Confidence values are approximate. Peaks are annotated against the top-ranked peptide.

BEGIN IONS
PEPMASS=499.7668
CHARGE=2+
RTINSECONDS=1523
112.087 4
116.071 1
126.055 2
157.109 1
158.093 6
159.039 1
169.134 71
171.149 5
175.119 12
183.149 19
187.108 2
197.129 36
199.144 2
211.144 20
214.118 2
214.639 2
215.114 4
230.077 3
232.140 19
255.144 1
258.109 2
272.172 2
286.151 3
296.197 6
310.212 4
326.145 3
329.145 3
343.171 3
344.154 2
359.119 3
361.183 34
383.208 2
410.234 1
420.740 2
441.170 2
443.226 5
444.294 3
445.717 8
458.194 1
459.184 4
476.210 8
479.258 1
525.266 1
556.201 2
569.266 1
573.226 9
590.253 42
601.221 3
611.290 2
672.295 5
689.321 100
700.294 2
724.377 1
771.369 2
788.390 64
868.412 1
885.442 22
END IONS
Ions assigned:
* 689.321 = y6
* 169.134 = PV-CO internal
* 788.390 = y7
* 590.253 = y5
* 197.129 = PV internal
* 361.183 = y3
* 885.442 = y8
* 211.144 = b2
* 183.149 = a2
* 232.140 = y2
* 175.119 = y1
* 573.226 = y5-NH3
* 476.210 = y4
* 158.093 = y1-NH3
* 296.197 = PVV internal
* 443.226 = y8++
* 672.295 = y6-NH3
* 171.149 = VV-CO internal
* 310.212 = b3
* 112.087 = immonium R-NH3
* 215.114 = y2-NH3
* 459.184 = y4-NH3
* 359.119 = NDE internal
* 230.077 = ND internal
* 329.145 = VND internal
* 343.171 = y3-H2O
* 199.144 = VV internal
* 344.154 = y3-NH3
* 214.118 = VN internal
* 771.369 = y7-NH3
* 458.194 = y4-H2O
* 525.266 = PVVND internal
* 868.412 = y8-NH3
* 157.109 = y1-H2O
Best candidate: LPVVNDEGR
Assignment confidence: 99%
Modified residues: none | Molecular formula: C42H71N13O15 | Monoisotopic mass: 997.5193 Da | Precursor mass error: -0.2 ppm | Bonds covered: 8 of 8 | Neutral mass: 997.519 Da | Order taken from the database: none

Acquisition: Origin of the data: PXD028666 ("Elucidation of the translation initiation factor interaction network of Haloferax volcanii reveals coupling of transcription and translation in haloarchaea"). The sample material stems from Haloferax volcanii. Sample conditions: material: cytoplasmic extract, nickel affinity eluate; extract: His6-tag co-affinity isolation, tryptic digest. Enzyme: trypsin. Instrument: LTQ Orbitrap Velos, HCD.